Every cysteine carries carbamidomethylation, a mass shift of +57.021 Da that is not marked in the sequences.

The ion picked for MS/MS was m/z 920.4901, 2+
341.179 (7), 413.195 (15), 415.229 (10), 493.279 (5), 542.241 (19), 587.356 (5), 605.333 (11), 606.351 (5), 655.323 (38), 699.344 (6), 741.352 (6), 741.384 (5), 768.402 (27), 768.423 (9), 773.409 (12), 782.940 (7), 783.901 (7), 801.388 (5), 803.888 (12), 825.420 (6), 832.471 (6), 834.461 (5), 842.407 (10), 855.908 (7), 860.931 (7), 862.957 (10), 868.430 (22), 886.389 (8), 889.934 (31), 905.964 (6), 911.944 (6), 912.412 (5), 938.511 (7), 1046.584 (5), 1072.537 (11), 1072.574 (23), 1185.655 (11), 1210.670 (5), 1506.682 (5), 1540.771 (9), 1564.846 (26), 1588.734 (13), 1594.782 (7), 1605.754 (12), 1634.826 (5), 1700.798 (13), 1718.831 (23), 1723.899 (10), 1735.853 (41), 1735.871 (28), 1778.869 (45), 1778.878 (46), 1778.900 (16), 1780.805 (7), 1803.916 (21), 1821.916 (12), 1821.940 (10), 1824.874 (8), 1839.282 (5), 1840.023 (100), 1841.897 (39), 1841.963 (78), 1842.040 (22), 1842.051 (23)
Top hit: FQHELIGIEGENNLVK
Certainty: confident, 99%
Elemental formula: C82H130N22O26
Theoretical neutral mass: 1838.9527 Da
Cleavages seen: 11 of 15
Source protein: Thioredoxin reductase (trxB, A0A3M7TGU9)
Protein positions: 203-218
Residues whose order the peaks leave open: F1-Q2, G10-E11, V15-K16
Peak assignments: 587.356 -> y5, 773.409 -> y7, 1072.574 -> y10, 1185.655 -> y11, 1564.846 -> y14, 413.195 -> b3, 542.241 -> b4, 655.323 -> b5, 768.402 -> b6, 825.420 -> b7, 938.511 -> b8, 741.352 -> b13(2+), 1594.782 -> b14

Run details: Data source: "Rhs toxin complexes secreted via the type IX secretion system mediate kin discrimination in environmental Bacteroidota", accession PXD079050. This one is from Chryseobacterium nematophagum. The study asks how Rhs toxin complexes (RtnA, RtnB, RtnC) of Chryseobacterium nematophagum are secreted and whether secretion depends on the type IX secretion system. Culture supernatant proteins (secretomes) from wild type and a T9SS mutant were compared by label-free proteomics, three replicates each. Experimental condition: material: culture supernatant (secreted proteins); genotype: wild type; time: overnight culture; extract: TCA precipitation. The enzyme used for digestion was trypsin. The mass spectrometer was timsTOF HT.